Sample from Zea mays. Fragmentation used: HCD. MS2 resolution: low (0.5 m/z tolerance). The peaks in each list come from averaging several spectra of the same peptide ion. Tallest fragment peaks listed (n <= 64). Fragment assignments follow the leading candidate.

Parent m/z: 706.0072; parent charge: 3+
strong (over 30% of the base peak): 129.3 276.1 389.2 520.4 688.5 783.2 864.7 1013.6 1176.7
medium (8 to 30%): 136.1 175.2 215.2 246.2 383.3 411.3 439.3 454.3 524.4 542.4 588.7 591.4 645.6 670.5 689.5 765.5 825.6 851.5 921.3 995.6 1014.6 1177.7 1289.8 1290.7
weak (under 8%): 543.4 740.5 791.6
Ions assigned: 246.2 (y2 +VK), 383.3 (y3 +H), 454.3 (y4 +A), 591.4 (y5 +H), 688.5 (y6 +P), 825.6 (y7 +H), 1013.6 (y9 +ST), 1176.7 (y10 +Y), 588.7 (y10^2+), 1289.8 (y11 +I), 645.6 (y11^2+), 783.2 (y14^2+ +GAF), 864.7 (y15^2+ +Y), 921.3 (y16^2+ +L), 276.1 (b2 +DC(+57.02)), 389.2 (b3 +L), 129.3 (y1-18), 670.5 (y6-18), 995.6 (y9-18), 524.4 (a4), 136.1 (immonium Y), 689.5 (y6 isotope), 1014.6 (y9 isotope), 1177.7 (y10 isotope), 1290.7 (y11 isotope)
Putative IDs: {"DC(+57.02)LYGAFIYSTHPHAHVK": 0.99}
Mods: carbamidomethylation on C2
Calculated monoisotopic mass: 2114.9996 Da
Intensity explained: 81%
From protein: Indole-3-acetaldehyde oxidase (AO2, O23888)
Residues: 603-620
Taxon: Zea mays
Residues the ladder does not order: D1-C2, G5-F7, S10-T11, V17-K18